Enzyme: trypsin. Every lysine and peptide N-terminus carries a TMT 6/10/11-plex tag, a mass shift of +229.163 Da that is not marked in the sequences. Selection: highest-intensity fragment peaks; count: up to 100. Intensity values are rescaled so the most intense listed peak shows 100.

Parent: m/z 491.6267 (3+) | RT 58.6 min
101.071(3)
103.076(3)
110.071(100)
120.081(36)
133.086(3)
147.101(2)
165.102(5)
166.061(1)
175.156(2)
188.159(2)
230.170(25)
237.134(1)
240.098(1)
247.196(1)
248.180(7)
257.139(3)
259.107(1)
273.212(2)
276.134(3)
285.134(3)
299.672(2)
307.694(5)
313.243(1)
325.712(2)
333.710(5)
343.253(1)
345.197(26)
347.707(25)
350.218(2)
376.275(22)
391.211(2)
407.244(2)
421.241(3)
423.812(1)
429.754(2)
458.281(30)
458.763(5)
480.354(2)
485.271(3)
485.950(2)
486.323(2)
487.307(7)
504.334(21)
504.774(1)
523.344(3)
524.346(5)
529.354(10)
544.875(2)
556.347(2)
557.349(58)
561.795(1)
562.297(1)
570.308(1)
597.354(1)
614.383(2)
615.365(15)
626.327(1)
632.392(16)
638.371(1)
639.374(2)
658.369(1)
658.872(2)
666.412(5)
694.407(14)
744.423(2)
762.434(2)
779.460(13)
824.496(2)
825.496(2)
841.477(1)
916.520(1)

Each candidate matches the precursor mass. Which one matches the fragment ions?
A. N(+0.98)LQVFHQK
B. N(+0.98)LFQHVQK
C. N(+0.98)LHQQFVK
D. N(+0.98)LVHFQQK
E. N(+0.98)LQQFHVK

N(+0.98)LVHFQQK, labeled D. Totals of matched b and y ions: 5 for A, 5 for B, 3 for C, 14 for D and 3 for E.

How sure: 99%
Labelled peaks: 376.275: y1 | 504.334: y2 | 632.392: y3 | 779.460: y4 | 916.520: y5 | 458.763: y5++ | 345.197: b1 | 458.281: b2 | 557.349: b3 | 694.407: b4 | 347.707: b4++ | 841.477: b5 | 421.241: b5++ | 485.271: b6++ | 486.323: y2-H2O | 487.307: y2-NH3 | 614.383: y3-H2O | 615.365: y3-NH3 | 762.434: y4-NH3 | 529.354: a3 | 666.412: a4 | 485.950: parent-NH3+++ | 237.134: int(VH) | 257.139: int(HF-CO) | 276.134: int(FQ) | 285.134: int(HF) | 350.218: int(LVH) | 101.071: imm Q | 110.071: imm H | 120.081: imm F | 230.170: tag ion